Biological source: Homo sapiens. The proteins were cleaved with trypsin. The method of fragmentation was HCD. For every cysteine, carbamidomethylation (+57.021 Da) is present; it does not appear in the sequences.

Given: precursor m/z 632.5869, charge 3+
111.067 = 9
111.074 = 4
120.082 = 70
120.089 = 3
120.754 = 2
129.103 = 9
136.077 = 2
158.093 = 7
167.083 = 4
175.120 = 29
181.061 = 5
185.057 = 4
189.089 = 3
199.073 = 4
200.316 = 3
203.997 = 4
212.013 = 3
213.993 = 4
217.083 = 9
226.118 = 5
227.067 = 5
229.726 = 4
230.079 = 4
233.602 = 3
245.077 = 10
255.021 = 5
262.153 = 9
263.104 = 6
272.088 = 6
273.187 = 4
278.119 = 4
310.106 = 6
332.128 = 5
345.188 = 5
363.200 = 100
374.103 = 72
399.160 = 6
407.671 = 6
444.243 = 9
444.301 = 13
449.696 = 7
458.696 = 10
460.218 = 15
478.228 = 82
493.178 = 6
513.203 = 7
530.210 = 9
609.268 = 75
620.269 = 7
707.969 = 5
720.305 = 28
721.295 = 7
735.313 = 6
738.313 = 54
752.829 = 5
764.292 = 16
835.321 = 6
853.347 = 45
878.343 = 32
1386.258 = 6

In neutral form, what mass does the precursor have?
1894.739 Da; that is (m/z − 1.00728) times 3.

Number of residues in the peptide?
15 residues.

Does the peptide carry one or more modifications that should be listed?
Yes. To be listed: oxidation on M3.

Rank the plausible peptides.
EDM(+15.99)FKDNFDEMDTSR
Confidence: very strong, 99%

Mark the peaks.
ion	m/z
y1	175.120
y2	262.153
y3	363.200
y4	478.228
y5	609.268
y6	738.313
y7	853.347
y12++	752.829
b2	245.077
y1-NH3	158.093
y3-H2O	345.188
y4-H2O	460.218
y6-H2O	720.305
b2-H2O	227.067
b3-H2O	374.103
b6-H2O	764.292
b7-H2O	878.343
b8-H2O++	513.203
a2	217.083
int(TS)	189.089
int(DN)	230.079
int(FD)	263.104
imm. F	120.082

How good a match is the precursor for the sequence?
theoretical_mz=632.5856; error=+2.1 ppm.